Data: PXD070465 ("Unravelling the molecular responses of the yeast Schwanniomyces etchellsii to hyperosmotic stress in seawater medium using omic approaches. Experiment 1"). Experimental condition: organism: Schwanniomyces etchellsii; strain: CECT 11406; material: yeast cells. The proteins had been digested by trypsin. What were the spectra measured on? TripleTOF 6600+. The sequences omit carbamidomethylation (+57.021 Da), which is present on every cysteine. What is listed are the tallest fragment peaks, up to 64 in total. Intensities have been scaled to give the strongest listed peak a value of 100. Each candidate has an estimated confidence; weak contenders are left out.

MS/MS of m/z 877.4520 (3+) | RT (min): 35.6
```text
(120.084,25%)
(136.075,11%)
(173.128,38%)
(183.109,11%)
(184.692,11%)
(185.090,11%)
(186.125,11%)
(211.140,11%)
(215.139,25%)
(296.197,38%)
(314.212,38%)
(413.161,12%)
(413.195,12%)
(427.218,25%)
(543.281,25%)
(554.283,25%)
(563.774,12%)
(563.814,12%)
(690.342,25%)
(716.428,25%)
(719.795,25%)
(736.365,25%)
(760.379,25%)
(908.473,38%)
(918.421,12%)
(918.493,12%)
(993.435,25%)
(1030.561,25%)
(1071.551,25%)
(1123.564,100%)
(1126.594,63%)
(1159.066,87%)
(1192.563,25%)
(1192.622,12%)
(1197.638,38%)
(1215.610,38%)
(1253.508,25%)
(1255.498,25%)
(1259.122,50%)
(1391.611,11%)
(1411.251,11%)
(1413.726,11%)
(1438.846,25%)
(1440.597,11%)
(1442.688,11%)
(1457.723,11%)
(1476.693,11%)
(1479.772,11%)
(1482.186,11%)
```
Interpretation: LSIADDSIFDDIKAPSPEVLDELK
Certainty: 90%
Competing matches: -
Molecular formula: C117H188N26O42
Calculated monoisotopic mass: 2629.3374 Da
Mass error: -1.2 ppm
Bonds covered: 8 of 23
Stretches of unproven order: D5-I8, F9-K13, P15-E18, V19-K24
Interpreted peaks: 716.428 = y6, 1126.594 = y10, 563.814 = y10^2, 1197.638 = y11, 908.473 = y16^2, 1123.564 = y20^2, 1159.066 = y21^2, 1215.610 = y22^2, 1259.122 = y23^2, 314.212 = b3, 183.109 = b2-H2O, 296.197 = b3-H2O, 173.128 = a2, 554.283 = int. PEVLD